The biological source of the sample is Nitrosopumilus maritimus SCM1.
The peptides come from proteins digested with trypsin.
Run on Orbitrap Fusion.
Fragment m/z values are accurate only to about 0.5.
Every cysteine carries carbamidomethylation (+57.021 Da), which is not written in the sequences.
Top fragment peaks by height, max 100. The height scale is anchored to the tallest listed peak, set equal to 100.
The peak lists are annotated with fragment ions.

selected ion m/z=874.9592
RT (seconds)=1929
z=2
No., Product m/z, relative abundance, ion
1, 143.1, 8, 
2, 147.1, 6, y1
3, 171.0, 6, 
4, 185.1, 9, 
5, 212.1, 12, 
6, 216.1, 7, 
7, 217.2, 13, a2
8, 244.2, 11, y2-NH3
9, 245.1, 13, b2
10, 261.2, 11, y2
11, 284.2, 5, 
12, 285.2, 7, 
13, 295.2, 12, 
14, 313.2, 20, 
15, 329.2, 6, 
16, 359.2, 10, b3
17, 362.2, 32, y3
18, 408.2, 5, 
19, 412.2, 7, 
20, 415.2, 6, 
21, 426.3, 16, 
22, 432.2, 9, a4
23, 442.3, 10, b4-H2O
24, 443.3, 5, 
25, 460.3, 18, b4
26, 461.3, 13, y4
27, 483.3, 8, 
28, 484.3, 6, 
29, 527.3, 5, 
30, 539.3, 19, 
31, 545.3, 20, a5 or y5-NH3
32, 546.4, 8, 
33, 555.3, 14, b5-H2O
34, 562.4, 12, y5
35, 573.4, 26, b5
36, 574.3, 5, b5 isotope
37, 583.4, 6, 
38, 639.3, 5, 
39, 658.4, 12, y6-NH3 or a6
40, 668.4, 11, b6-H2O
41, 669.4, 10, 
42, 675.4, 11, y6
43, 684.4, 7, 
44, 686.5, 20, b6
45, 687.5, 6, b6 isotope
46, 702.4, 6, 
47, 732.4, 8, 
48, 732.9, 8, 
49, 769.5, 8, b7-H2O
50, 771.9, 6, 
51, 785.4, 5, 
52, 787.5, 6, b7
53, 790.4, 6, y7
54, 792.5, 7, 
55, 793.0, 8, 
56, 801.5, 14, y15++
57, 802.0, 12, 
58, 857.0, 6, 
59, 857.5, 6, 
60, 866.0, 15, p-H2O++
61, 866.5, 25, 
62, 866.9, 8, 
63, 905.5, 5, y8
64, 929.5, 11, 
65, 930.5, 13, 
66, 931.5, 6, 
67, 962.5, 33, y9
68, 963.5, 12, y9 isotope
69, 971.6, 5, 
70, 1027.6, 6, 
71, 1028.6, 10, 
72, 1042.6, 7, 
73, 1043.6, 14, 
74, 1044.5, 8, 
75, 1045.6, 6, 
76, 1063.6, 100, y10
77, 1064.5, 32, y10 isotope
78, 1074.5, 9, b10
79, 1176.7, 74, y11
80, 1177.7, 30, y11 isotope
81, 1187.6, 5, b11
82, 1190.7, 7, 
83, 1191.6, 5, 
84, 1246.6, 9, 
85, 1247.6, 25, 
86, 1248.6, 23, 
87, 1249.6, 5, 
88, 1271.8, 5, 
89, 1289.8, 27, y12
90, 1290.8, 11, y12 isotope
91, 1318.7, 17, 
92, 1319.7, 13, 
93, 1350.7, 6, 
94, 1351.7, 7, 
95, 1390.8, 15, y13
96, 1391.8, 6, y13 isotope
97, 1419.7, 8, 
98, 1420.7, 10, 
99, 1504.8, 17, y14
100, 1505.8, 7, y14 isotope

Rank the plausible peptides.
FPNTLITGDDLTVTNK, probability 99%